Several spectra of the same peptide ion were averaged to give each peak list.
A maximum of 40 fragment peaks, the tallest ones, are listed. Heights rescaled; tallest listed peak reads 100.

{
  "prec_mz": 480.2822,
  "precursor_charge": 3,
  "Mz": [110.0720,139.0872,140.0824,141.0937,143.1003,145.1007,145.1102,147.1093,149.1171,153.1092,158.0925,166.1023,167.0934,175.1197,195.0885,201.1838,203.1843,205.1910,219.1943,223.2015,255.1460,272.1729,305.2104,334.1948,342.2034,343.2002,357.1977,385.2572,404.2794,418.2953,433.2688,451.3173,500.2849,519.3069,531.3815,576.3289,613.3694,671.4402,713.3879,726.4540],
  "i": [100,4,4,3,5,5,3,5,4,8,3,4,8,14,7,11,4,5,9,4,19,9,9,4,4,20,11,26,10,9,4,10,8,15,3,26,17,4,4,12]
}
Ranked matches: {"(itraq8)-VDGHLLDLPR": "secure"}
PTMs: an iTRAQ 8-plex tag on the N-terminus; Elemental formula: C57[13C]7H107N18[15N]O18; Bond coverage: 9 of 9; Protein match: Zinc chaperone YeiR (yeiR, P33030); Location: 186-195; Stretches of unproven order: none
Peak assignments: H immonium at 110.0720; y1-17 at 158.0925; int. GH-28 at 167.0934; y1 at 175.1197; int. GH at 195.0885; y2-17 at 255.1460; y2 at 272.1729; intact tag at 305.2104; int. LLD at 342.2034; b4(2+) at 357.1977; y3 at 385.2572; b1 at 404.2794; y4 at 500.2849; b2 at 519.3069; b3 at 576.3289; y5 at 613.3694; b4 at 713.3879; y6 at 726.4540

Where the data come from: The sample is from Escherichia coli. The spectra were recorded with HCD fragmentation.